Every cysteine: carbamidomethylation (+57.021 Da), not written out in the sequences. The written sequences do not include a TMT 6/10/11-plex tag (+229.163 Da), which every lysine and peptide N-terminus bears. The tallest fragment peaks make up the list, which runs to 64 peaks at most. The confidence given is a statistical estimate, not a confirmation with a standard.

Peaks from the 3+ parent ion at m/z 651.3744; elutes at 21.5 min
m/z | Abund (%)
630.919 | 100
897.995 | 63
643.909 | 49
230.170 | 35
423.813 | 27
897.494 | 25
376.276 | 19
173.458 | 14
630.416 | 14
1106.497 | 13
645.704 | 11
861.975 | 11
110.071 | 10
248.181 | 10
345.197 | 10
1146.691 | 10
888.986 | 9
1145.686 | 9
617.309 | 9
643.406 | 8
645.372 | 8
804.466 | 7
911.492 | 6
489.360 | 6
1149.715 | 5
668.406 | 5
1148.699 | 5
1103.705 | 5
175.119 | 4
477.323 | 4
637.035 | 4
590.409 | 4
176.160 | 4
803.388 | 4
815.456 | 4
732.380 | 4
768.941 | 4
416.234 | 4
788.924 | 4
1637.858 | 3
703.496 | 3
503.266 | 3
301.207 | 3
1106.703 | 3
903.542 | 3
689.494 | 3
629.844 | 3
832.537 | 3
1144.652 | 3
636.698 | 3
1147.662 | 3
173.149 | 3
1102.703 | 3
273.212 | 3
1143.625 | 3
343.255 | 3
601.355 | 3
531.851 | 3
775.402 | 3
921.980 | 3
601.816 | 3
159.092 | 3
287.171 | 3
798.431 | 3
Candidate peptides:
* DASNWSTDKLK [very strong]
Modified residues: only the fixed ones
Theoretical neutral mass: 1951.0983 Da
Share of listed intensity explained: 29%
Cleavages seen: 9 of 10
Protein: Activator of 90 kDa heat shock protein ATPase homolog 1 (AHSA1, O95433)
Residues: 31-41
Organism: Homo sapiens
Precursor neutral mass: 1951.101 Da
Matched peaks: [(159.092, "imm(W)"), (230.170, "tag ion"), (345.197, "b1"), (376.276, "y1"), (416.234, "b2"), (423.813, "y3 2+"), (489.360, "y2"), (503.266, "b3"), (531.851, "y5 2+"), (617.309, "b4"), (645.372, "precursor-H2O 3+"), (645.704, "precursor-NH3 3+"), (668.406, "y7 2+"), (732.380, "b9 2+"), (768.941, "y9 2+"), (788.924, "b10 2+"), (803.388, "b5"), (804.466, "y10 2+"), (1106.497, "b8"), (1149.715, "y6")]

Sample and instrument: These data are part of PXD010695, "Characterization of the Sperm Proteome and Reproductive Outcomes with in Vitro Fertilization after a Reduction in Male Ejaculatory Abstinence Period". The sample is from Homo sapiens. Sperm proteins digested with trypsin; label-free LC-MS/MS proteomics and analysis of lysine modifications (trimethyl, butyryl, propionyl, malonyl). Peptides were produced with trypsin as the protease. Acquired on Orbitrap Fusion with HCD.